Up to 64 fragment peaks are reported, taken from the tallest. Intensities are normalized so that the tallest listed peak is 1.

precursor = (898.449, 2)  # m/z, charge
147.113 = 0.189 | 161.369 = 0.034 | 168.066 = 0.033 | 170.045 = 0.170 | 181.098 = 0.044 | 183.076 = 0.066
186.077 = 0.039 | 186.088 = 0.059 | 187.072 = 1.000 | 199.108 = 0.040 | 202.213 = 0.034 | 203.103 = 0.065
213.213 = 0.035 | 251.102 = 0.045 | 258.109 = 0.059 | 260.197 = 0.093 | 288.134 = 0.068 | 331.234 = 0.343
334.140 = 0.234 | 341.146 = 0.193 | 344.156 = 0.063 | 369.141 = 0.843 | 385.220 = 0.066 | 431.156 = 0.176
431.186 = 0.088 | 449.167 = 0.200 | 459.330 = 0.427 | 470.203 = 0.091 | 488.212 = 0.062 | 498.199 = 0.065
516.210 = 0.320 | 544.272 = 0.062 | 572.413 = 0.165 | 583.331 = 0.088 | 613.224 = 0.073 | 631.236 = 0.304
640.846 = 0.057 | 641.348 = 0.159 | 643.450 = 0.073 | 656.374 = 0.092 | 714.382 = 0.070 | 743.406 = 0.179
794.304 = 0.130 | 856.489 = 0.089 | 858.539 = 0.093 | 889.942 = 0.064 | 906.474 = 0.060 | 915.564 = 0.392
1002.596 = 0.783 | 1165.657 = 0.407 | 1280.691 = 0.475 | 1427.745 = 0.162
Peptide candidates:
* [-17.0265]-QAGEFDYSGSQAIKALK (99%)
Modifications: cyclisation to pyroglutamate on the N-terminus
Matched intensity: 82%
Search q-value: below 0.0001
Protein's organism: Mus musculus
Neutral mass: 1794.883 Da
Order not fixed by the main ion series: Q1-A2, G3-E4, S10-Q11
Explained peaks:
ion	m/z
y1	147.113
y2	260.197
y3	331.234
y4	459.330
y5	572.413
y6	643.450
y8	858.539
y9	915.564
y10	1002.596
y11	1165.657
y11(2+)	583.331
y12	1280.691
y12(2+)	640.846
y13	1427.745
y13(2+)	714.382
b2	183.076
b4	369.141
b5	516.210
b6	631.236
b7	794.304
b5-H2O	498.199
b6-H2O	613.224
a4	341.146
a5	488.212
p-NH3(2+)	889.942
int(GE)	187.072
int(YS)	251.102
int(AGE)	258.109
int(GEF)	334.140
int(GSQA)	344.156
int(GEFD)	449.167

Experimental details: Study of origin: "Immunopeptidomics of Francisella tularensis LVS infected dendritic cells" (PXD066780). Measurement was carried out with no protease digestion. For these measurements the instrument was Q Exactive.